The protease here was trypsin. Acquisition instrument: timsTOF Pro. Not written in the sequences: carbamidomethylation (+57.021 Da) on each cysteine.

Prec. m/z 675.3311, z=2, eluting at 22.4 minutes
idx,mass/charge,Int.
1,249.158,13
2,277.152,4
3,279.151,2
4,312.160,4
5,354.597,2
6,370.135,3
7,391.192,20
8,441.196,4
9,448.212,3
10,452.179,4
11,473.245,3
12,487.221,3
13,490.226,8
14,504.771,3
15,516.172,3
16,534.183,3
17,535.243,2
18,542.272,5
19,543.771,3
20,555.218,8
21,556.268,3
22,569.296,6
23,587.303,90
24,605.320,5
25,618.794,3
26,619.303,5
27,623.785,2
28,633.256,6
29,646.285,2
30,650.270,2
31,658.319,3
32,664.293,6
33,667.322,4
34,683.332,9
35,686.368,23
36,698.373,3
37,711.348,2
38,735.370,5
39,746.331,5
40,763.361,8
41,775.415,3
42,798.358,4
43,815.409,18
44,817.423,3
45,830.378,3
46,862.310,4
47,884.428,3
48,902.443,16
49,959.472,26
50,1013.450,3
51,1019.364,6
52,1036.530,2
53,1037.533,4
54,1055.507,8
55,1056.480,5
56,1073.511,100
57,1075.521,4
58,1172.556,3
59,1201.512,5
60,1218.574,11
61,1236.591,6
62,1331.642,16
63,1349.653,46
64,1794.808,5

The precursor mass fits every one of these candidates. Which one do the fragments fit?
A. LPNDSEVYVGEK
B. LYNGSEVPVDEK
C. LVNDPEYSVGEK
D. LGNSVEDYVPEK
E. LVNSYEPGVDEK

B

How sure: near certain
Peak assignments: y(5) at 587.303, y(6) +V at 686.368, y(7) +E at 815.409, y(8) +S at 902.443, y(10) +NG at 1073.511, y(11) +Y at 1236.591, y(11)++ at 618.794, b(2) +LY at 277.152, b(3) +N at 391.192, b(4) +G at 448.212, b(5) +S at 535.243, b(6) +E at 664.293, b(7) +V at 763.361, b(9) +PV at 959.472, y(5)-H2O at 569.296, y(8)-H2O at 884.428, y(10)-H2O at 1055.507, y(11)-H2O at 1218.574, b(6)-H2O at 646.285, b(7)-NH3 at 746.331, b(10)-H2O at 1056.480, a(2) at 249.158, prec at 1349.653, int PVDE at 441.196